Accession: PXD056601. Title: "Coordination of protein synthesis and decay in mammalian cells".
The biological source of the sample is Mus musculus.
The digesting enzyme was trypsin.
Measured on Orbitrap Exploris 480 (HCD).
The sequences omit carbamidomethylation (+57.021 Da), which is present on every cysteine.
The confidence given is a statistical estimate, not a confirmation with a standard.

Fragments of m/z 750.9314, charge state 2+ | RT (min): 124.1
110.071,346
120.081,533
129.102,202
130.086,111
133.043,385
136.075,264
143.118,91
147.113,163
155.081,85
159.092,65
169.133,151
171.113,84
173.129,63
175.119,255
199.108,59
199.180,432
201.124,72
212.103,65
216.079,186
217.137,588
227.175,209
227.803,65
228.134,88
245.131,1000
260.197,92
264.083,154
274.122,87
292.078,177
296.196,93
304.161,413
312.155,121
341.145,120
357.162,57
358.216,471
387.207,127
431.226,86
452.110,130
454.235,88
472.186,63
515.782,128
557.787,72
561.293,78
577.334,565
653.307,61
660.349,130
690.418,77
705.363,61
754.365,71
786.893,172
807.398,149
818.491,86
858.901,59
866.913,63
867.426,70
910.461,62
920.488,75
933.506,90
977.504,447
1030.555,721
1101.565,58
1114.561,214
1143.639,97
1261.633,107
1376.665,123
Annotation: b2 (245.131), y9 (1030.555), a2 (217.137), y5 (577.334), b3 (358.216), immonium Y (136.075), y1-H2O (129.102), y1 (147.113), y9 2+ (515.782), int. PDQ (341.145), y1-NH3 (130.086), y10 (1143.639), y2 (260.197), y8 (933.506), int. LPYG (431.226), y6 (690.418)
Ranked matches:
1) MLLLPDQLPYGLK (0.99)
Formula: C71H117N15O18S; Calculated mass: 1499.8422 Da; Explained intensity: 41%; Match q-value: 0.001; Taxon: Mus musculus; Peptide ends: one end was not made by the enzyme; Order taken from the database: M1-L2, D6-Q7, P9-G11